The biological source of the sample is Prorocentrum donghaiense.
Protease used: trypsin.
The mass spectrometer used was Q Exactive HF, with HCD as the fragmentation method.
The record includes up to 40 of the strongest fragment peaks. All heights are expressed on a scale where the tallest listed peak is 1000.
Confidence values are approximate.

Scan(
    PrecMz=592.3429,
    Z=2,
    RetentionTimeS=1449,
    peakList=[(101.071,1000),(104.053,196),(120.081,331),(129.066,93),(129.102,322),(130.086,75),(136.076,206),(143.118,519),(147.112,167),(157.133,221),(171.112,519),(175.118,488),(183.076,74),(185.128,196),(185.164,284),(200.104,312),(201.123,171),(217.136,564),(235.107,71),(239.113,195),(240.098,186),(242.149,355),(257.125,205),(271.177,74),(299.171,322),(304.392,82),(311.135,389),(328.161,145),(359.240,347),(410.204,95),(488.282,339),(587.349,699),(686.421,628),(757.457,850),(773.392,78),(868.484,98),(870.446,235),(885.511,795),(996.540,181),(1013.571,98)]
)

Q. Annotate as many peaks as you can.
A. y1+ +R 175.118, y3+ +AI 359.240, y4+ +E 488.282, y5+ +V 587.349, y6+ +V 686.421, y7+ +A 757.457, y8+ +Q 885.511, y9+ +Q 1013.571, b2+ +VA 171.112, b3+ +Q 299.171, y8-NH3+ 868.484, y9-NH3+ 996.540, b4-NH3+ 410.204, a2+ 143.118, a3+ 271.177, int. AI-CO 157.133, int. AI 185.128, int. AQ 200.104, int. QQ 257.125, int. AQQ 328.161, imm Q 101.071

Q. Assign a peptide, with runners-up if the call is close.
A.
- VAQQAVVEAIR [99%]

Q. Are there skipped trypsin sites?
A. It has none.

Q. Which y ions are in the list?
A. y1, y3, y4, y5, y6, y7, y8 and y9.

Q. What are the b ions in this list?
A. b2 and b3.